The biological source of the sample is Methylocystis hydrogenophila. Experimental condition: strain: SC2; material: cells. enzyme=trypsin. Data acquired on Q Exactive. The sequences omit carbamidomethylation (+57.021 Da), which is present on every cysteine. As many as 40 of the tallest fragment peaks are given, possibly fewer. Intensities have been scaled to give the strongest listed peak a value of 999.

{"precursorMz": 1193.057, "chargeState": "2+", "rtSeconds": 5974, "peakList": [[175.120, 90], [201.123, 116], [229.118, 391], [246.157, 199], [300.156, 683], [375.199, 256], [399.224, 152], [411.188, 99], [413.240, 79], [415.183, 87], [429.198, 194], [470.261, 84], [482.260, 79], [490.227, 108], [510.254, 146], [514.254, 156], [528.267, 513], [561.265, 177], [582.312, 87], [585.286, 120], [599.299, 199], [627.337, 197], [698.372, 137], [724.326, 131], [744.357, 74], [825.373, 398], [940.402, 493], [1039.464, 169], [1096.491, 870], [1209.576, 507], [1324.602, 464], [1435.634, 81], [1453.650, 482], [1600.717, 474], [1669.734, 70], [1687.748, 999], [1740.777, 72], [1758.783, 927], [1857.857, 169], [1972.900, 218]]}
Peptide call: VEALDVASFEDLGVDTYADEAR
Match probability: 99%
Formula: C103H157N25O40
Bonds covered: 20 of 21
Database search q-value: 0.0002
Protein: Purine nucleoside phosphorylase (pgeF, A0ABX6EKB2)
Observed mass: 2384.099 Da
Labelled peaks: 175.120 [y1] | 201.123 [a2] | 229.118 [b2] | 246.157 [y2] | 300.156 [b3] | 375.199 [y3] | 399.224 [internal ALDV] | 413.240 [b4] | 415.183 [internal EDLG] | 429.198 [internal EALD] | 490.227 [y4] | 510.254 [b5-H2O] | 528.267 [b5] | 561.265 [y5] | 627.337 [b6] | 698.372 [b7] | 724.326 [y6] | 825.373 [y7] | 940.402 [y8] | 1039.464 [y9] | 1096.491 [y10] | 1209.576 [y11] | 1324.602 [y12] | 1435.634 [y13-H2O] | 1453.650 [y13] | 1600.717 [y14] | 1669.734 [y15-H2O] | 1687.748 [y15] | 1740.777 [y16-H2O] | 1758.783 [y16] | 1857.857 [y17]